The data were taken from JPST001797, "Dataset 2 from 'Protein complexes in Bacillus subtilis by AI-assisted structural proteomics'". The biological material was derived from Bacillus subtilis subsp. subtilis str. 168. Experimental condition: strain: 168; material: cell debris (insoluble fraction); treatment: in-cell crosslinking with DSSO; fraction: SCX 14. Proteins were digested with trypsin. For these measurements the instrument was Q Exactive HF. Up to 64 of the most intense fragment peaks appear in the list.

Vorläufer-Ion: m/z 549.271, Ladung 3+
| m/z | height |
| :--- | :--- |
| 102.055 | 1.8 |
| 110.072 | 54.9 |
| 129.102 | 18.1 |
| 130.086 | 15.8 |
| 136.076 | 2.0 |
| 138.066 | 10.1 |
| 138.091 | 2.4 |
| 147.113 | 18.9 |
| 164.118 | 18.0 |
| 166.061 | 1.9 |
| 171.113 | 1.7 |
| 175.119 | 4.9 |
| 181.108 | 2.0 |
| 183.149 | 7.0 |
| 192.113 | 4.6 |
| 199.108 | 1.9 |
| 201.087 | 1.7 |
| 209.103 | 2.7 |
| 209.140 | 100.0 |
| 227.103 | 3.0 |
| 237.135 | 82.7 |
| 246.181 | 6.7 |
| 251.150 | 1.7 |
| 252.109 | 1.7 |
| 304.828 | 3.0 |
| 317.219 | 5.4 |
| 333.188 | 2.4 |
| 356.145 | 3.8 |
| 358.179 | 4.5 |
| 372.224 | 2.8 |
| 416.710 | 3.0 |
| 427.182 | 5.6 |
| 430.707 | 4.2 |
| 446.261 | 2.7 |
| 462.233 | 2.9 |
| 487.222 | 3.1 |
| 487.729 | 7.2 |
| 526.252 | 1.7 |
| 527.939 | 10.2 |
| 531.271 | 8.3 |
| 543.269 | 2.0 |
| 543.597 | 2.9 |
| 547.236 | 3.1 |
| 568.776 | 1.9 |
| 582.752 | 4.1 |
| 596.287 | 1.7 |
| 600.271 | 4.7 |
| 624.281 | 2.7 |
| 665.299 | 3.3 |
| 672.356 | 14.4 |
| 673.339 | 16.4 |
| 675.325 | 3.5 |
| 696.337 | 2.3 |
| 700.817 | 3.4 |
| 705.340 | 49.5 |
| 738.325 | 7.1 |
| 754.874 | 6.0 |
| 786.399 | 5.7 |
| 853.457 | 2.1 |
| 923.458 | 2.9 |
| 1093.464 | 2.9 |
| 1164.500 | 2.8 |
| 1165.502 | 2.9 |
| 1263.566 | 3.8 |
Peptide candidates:
- HVPLM[Oxidation]EHNPEEAVK - confident, 99%
Modified residues: oxidation on M5 | Formula: C71H112N20O23S | Monoisotopic mass: 1644.7930 Da | Protein match: Probable polysaccharide biosynthesis protein EpsC (epsC, P71052) | Location: 356-369 | Species: Bacillus subtilis | Measured neutral mass: 1644.791 Da
Ion assignments:
  209.14 a2
  237.14 b2
  110.07 Imm-H
  705.34 y12(2+)
  147.11 y1
  129.10 y1-H2O
  673.34 y12-CH4SO(2+)
  130.09 y1-NH3
  672.36 y6
  527.94 precursor-CH4SO(3+)
  487.73 b8(2+)
  738.33 int PLM[Oxidation]EHN
  246.18 y2
  754.87 y13(2+)
  786.40 y7
  427.18 int PEEA
  317.22 y3
  600.27 y10(2+)
  358.18 int PLM[Oxidation]
  430.71 b7(2+)
  356.15 int PEE
  700.82 b12(2+)
  665.30 b11(2+)
  487.22 int PLM[Oxidation]E
  227.10 int PE
  462.23 y8(2+)
  923.46 y8
  543.60 precursor-NH3(3+)
  624.28 int PLM[Oxidation]EH
  446.26 y4
  696.34 y12-H2O(2+)
  543.27 precursor-H2O(3+)
  199.11 int PE-CO
  102.06 Imm-E
  252.11 int HN
  171.11 int AV
  201.09 int EA
  526.25 int PEEAV